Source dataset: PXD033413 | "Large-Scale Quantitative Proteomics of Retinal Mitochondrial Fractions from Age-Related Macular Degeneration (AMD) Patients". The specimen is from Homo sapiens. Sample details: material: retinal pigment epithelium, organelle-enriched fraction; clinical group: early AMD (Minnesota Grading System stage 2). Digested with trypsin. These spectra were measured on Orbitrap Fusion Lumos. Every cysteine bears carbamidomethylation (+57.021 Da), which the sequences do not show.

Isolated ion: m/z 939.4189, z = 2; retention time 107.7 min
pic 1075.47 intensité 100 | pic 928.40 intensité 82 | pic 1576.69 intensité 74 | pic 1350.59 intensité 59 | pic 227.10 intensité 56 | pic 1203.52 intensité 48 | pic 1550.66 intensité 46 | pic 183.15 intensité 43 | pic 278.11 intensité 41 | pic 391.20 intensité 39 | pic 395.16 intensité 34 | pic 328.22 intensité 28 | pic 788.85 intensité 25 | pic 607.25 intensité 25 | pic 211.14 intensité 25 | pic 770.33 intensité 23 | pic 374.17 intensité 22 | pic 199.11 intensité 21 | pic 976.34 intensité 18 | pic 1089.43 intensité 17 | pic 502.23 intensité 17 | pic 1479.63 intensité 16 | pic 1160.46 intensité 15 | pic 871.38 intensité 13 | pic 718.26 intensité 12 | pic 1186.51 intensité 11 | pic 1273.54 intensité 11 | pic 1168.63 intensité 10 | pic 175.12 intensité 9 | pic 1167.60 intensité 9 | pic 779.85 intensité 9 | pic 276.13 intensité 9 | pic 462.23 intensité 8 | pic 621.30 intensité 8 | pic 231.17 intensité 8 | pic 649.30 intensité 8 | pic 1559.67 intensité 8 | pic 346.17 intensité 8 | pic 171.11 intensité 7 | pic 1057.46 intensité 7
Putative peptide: GLMPEFQFGTYSESER [very high]
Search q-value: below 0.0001 | Protein: Lipid scramblase CLPTM1L (CLPTM1L, Q96KA5) | Taxon: Homo sapiens | Residues the ladder does not order: G1-L2, Y11-E13, S14-E15
Matched peaks: 175.12 [y1]; 391.20 [y3]; 770.33 [y6]; 871.38 [y7]; 928.40 [y8]; 1075.47 [y9]; 1203.52 [y10]; 1350.59 [y11]; 1479.63 [y12]; 1576.69 [y13]; 788.85 [y13 2+]; 171.11 [b2]; 374.17 [y3-NH3]; 502.23 [y4-H2O]; 1057.46 [y9-H2O]; 1559.67 [y13-NH3]; 779.85 [y13-H2O 2+]; 199.11 [int PE-CO]; 227.10 [int PE]; 276.13 [int FQ]; 649.30 [int PEFQF]